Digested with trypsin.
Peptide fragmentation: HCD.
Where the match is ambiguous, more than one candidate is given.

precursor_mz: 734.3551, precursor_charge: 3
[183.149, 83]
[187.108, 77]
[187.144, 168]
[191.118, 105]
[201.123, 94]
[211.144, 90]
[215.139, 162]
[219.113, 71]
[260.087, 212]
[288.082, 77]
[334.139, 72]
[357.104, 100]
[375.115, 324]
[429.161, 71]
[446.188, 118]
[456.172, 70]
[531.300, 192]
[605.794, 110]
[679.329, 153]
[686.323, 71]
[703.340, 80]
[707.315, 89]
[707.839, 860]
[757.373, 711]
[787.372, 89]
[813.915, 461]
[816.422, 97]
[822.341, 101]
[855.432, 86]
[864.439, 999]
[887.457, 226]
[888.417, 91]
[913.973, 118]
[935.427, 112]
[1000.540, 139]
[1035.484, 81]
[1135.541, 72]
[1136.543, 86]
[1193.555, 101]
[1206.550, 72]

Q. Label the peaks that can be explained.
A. 187.144 is TL-CO internal, 201.123 is VT internal, 215.139 is TL internal, 260.087 is b3, 288.082 is GDD internal, 357.104 is b4-H2O, 375.115 is b4, 456.172 is b5-H2O, 531.300 is y4, 605.794 is y11++, 679.329 is y12++, 686.323 is y6-NH3, 707.839 is y13++, 757.373 is y14++, 813.915 is y15++, 855.432 is y16-H2O++, 864.439 is y16++, 888.417 is y8-NH3, 913.973 is y17++, 1035.484 is y9-NH3, 1135.541 is y10-H2O, 1136.543 is y10-NH3, 1193.555 is y11-NH3

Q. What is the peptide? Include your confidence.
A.
* SGDDVTLVGFGTFTTGDRAER (99%)